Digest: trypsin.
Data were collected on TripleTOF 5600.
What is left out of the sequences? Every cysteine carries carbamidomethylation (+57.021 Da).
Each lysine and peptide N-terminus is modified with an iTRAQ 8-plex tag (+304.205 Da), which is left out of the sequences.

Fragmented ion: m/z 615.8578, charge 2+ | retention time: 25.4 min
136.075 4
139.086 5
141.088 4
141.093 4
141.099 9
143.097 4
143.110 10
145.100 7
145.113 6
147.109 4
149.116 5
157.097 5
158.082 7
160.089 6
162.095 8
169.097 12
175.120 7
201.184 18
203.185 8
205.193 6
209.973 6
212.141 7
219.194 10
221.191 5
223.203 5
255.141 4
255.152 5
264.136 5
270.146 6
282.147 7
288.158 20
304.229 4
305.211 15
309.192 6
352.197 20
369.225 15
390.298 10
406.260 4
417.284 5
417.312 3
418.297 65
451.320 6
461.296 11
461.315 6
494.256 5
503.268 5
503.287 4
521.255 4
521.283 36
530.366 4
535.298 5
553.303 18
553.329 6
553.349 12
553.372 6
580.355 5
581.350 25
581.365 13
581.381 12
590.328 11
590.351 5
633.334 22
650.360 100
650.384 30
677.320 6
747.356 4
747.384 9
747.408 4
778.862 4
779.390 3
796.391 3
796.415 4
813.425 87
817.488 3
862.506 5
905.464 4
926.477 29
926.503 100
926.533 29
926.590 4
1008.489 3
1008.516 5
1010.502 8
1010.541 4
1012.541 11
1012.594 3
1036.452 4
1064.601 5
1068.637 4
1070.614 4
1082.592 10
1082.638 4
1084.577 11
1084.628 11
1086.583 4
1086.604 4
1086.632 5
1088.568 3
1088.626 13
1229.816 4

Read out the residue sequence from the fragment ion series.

The neutral mass calculated from the precursor m/z 615.8578 and charge 2+ is 1229.701 Da.

y fragments, read from the C-terminus, starting with one water and one proton (19.018):
y1 175.120: +156.102 = R
y3 369.225: +194.105 = tentatively P + P
y5 553.303: +184.078 = a gap that could be P + S
y6 650.360: +97.057 = P
y7 813.425: +163.065 = Y
Step from the last y ion to MH+: 417.28 = L/I with the terminal +304.21

b series, read from the N-terminus, starting from a proton (1.007):
b1 418.297: +417.290 = L/I with the terminal +304.21
b2 581.365: +163.068 = Y
b? 862.506: +281.141 = a gap (residues unknown)
MH+ less water exceeds the last b ion by 350.19, corresponding to a gap (residues unknown)

Together the steps give LYP[184.078 Da][194.105 Da]R, with each open stretch written as its mass. L is written for L/I.

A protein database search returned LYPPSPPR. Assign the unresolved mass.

184.078: PS, 184.085 by calculation
194.105: PP, 194.106 by calculation
Whole peptide: calculated 1229.708 Da, measured 1229.701.

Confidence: 95%
Ions assigned:
* 136.075 = immonium Y
* 175.120 = y1
* 255.141 = y2-NH3
* 264.136 = internal PPS-H2O
* 282.147 = internal PPS
* 305.211 = intact tag
* 352.197 = y3-NH3
* 369.225 = y3
* 390.298 = a1
* 418.297 = b1
* 535.298 = y5-H2O
* 553.303 = y5
* 553.372 = a2
* 581.365 = b2
* 633.334 = y6-NH3
* 650.360 = y6
* 796.391 = y7-NH3
* 813.425 = y7
* 862.506 = b5